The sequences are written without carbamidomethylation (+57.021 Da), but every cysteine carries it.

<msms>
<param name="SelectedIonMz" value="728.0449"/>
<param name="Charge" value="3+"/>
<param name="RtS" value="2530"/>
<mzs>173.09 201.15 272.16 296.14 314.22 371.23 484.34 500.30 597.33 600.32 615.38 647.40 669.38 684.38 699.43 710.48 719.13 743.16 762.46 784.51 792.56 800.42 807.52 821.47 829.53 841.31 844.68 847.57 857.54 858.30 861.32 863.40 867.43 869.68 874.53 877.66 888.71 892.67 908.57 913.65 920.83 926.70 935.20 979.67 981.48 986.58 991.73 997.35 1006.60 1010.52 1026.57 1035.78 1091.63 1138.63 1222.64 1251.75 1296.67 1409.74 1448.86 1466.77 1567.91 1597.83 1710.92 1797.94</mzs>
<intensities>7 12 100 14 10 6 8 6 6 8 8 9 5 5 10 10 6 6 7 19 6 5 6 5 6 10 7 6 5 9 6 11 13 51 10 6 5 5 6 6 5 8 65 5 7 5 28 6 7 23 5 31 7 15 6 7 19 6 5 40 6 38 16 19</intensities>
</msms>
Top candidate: ISIMGISNDLKFTDFLDPR - firm
Mods: none; Calculated monoisotopic mass: 2181.1140 Da; Precursor mass error: -0.5 ppm; Share of listed intensity explained: 51%; Cleavages seen: 13 of 18; Neutral mass: 2181.113 Da; Order not shown by the fragments: I1-S2, S7-D9, L16-D17, P18-R19
Explained peaks: a2 at 173.09, b2 at 201.15, y2 at 272.16, b3-H2O at 296.14, b3 at 314.22, b5-H2O at 484.34, y4 at 500.30, b6-H2O at 597.33, b6 at 615.38, y5 at 647.40, y6 at 762.46, y13 2+ at 784.51, y14 2+ at 841.31, y7 at 863.40, y15 2+ at 869.68, y16 2+ at 935.20, y17 2+ at 991.73, y8 at 1010.52, y9 at 1138.63, y10 at 1251.75, y13 at 1567.91

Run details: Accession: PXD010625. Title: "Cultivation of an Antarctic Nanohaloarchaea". Recorded for this sample: run type: fraction series; organism: Candidatus Nanohaloarchaeum antarcticus with Halorubrum lacusprofundi (enrichment co-culture); material: cells (whole cell protein extract); extract: SDS-PAGE gel slice, in-gel trypsin digest; fraction: gel slice 52-95 kDa. Enzymatic digestion was performed using trypsin. MS instrument: Orbitrap Fusion Lumos. MS2 resolution: low (0.5 m/z tolerance).